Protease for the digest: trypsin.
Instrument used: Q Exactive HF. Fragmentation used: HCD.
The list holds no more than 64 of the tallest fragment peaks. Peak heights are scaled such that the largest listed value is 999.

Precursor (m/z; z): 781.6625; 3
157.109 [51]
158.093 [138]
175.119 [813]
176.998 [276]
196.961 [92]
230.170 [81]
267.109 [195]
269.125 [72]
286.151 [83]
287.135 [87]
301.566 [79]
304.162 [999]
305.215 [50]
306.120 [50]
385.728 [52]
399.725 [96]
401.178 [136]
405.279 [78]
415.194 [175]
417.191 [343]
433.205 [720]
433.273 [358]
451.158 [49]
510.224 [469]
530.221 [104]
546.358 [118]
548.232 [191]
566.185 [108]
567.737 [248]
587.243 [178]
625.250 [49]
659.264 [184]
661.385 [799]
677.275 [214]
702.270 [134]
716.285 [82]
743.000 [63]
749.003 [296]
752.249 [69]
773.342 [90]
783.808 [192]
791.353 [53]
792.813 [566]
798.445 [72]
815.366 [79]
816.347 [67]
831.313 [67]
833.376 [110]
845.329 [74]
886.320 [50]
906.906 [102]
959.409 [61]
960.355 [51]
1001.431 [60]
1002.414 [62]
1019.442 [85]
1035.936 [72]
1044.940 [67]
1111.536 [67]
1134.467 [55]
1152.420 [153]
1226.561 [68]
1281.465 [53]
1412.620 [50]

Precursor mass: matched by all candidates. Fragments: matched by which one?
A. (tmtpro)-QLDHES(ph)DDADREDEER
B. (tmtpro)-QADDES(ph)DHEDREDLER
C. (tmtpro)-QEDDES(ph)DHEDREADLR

A; (tmtpro)-QLDHES(ph)DDADREDEER. Matched b and y ions per candidate: 17 for A, 3 for B and 2 for C.

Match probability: 0.99
What each peak is: 157.11 = y1-H2O+, 158.09 = y1-NH3+, 175.12 = y1+, 267.11 = internal HE, 286.15 = y2-H2O+, 287.14 = y2-NH3+, 304.16 = y2+, 305.22 = whole tag, 399.73 = b4++, 401.18 = internal DRE, 405.28 = a1+, 415.19 = y3-H2O+, 417.19 = y6++, 433.21 = y3+, 433.27 = b1+, 510.22 = y8++, 530.22 = y4-H2O+, 546.36 = b2+, 548.23 = y4+, 567.74 = y9++, 625.25 = y10++, 659.26 = y5-H2O+, 661.39 = b3+, 677.28 = y5+, 749.00 = precursor-H3PO4+++, 792.81 = y13-H3PO4++, 798.45 = b4+, 815.37 = y6-H2O+, 816.35 = y6-NH3+, 833.38 = y6+, 906.91 = b13-H3PO4++, 1001.43 = y8-H2O+, 1002.41 = y8-NH3+, 1019.44 = y8+, 1035.94 = b15-H3PO4++, 1111.54 = b7-H3PO4+, 1134.47 = y9+, 1226.56 = b8-H3PO4+, 1412.62 = b10-H3PO4+